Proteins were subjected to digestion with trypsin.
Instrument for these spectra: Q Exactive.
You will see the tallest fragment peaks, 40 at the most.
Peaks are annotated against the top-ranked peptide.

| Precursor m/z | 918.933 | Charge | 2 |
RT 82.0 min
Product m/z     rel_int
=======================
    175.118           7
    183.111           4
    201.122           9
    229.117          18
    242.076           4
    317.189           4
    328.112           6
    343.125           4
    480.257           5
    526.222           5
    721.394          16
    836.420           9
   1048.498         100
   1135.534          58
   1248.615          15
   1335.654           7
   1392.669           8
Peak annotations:
m/z 175.118: y1
m/z 201.122: a2
m/z 229.117: b2
m/z 317.189: y3
m/z 328.112: internal PDD
m/z 480.257: y4
m/z 721.394: y7
m/z 836.420: y8
m/z 1048.498: y10
m/z 1135.534: y11
m/z 1248.615: y12
m/z 1335.654: y13
m/z 1392.669: y14
Sequences that fit: {"VETDGSLSPDDAVAYAAR": "firm"}
Modifications: none | Calculated mass: 1835.8537 Da | Share of listed intensity explained: 94% | Observed mass: 1835.851 Da | Residues whose order the peaks leave open: V1-E2, T3-D4, P9-D10, A12-A14